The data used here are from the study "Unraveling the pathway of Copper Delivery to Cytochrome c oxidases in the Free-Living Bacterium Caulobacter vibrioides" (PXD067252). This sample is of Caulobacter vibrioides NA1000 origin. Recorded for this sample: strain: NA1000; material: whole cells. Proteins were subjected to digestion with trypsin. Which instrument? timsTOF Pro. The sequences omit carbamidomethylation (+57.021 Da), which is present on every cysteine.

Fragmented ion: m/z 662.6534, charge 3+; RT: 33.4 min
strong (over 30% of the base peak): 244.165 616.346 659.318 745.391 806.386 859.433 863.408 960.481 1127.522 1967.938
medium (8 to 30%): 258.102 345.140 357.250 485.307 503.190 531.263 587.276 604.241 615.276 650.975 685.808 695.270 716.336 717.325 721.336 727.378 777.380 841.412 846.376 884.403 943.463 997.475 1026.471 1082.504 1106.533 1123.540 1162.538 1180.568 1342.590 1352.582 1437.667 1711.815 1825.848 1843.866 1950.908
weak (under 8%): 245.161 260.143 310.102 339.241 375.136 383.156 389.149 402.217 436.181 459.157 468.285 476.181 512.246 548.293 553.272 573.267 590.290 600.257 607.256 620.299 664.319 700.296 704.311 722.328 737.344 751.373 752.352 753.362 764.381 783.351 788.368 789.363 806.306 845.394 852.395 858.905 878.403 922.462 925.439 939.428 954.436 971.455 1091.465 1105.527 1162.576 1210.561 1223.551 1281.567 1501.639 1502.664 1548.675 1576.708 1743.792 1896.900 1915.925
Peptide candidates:
* AAMKEQFGYTNEMQIPK (high, 99%)
Modified residues: none
Formula: C87H136N22O27S2
Monoisotopic mass: 1984.9387 Da
Mass error: -0.2 ppm
Intensity explained: 63%
Backbone bonds with an ion: 13 of 16
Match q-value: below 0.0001
Protein's organism: Caulobacter vibrioides
Order not shown by the fragments: M3-K4, P16-K17
Assigned peaks: 863.408: b8, 960.481: y8, 616.346: y5, 244.165: y2, 659.318: b6, 745.391: y6, 1127.522: b10, 806.386: b7, 859.433: y7, 1843.866: y15, 1026.471: b9, 531.263: b5, 1825.848: y15-H2O, 357.250: y3, 485.307: y4, 685.808: b12^2, 943.463: y8-NH3, 1123.540: y9, 503.190: int(NEMQ), 1180.568: y10, 1352.582: b12-H2O, 727.378: y6-H2O, 345.140: int(TNE), 841.412: y7-H2O, 846.376: b8-NH3, 1437.667: y12-H2O, 402.217: b4, 1105.527: y9-H2O, 468.285: y4-NH3, 1223.551: b11-H2O, 1501.639: b13, 389.149: int(EMQ), 789.363: b7-NH3, 788.368: b7-H2O, 1896.900: y16-H2O, 476.181: int(TNEM), 260.143: int(MK), 845.394: b8-H2O, 375.136: int(NEM), 339.241: y3-H2O, 553.272: y9-H2O^2, 664.319: y11^2, 436.181: int(GYTN)